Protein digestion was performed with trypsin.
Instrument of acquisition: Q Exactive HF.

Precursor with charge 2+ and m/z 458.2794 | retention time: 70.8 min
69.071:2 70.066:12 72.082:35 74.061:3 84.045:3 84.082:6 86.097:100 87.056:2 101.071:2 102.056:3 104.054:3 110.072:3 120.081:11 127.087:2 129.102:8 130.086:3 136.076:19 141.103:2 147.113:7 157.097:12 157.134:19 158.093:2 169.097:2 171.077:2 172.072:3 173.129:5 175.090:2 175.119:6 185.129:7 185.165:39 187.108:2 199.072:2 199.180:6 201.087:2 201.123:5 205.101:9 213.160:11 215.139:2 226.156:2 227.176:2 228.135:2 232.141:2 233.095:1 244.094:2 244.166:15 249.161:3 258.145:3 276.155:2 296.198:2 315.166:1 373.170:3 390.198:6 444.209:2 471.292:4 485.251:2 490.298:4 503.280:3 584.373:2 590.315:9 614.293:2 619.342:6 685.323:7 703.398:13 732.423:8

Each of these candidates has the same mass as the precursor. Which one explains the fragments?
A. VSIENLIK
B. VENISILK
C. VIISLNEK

C; VIISLNEK.

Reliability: almost certain, 99%
Ion assignments:
  147.113 y1
  276.155 y2
  390.198 y3
  503.280 y4
  590.315 y5
  703.398 y6
  213.160 b2
  129.102 y1-H2O
  130.086 y1-NH3
  258.145 y2-H2O
  373.170 y3-NH3
  185.165 a2
  173.129 int(IS-CO)
  199.180 int(II-CO)
  201.123 int(IS)
  227.176 int(II)
  228.135 int(LN)
  244.094 int(NE)
  315.166 int(SLN)
  444.209 int(SLNE)
  72.082 V immonium
  84.045 E-H2O immonium
  84.082 K-NH3 immonium
  86.097 L/I immonium
  87.056 N immonium
  102.056 E immonium